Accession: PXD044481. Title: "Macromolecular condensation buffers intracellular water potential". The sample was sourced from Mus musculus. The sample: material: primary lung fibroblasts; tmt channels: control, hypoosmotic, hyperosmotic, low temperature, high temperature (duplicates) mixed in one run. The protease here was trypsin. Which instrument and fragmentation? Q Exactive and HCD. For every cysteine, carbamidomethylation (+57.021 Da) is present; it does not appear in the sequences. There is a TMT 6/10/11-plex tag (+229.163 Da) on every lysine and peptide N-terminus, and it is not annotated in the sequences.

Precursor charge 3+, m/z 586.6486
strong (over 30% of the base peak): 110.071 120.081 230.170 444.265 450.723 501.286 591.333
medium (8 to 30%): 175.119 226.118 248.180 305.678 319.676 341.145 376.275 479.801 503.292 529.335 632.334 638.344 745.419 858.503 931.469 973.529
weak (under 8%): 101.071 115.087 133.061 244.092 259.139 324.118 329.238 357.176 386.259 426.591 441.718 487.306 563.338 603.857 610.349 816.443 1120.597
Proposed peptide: GVDHFDIIENLTR
Probability correct: 0.99
Alternatives: none
Mods: only the fixed ones
Formula: C75[13C]4H125N20[15N]O24
Calculated monoisotopic mass: 1756.9311 Da
Precursor error: -4.0 ppm
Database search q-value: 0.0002
Protein match: Kynurenine formamidase (Afmid, Q8K4H1)
Protein's organism: Mus musculus
Neutral mass: 1756.924 Da
Residues the ladder does not order: G1-V2, N10-T12
Peak labels: 175.119 is y1 | 503.292 is y4 | 632.334 is y5 | 745.419 is y6 | 858.503 is y7 | 973.529 is y8 | 1120.597 is y9 | 386.259 is b2 | 501.286 is b3 | 638.344 is b4 | 319.676 is b4^2 | 450.723 is b6^2 | 259.139 is y2-17 | 441.718 is b6-18^2 | 610.349 is a4 | 244.092 is EN internal | 357.176 is IEN internal | 110.071 is imm H | 120.081 is imm F | 230.170 is tag ion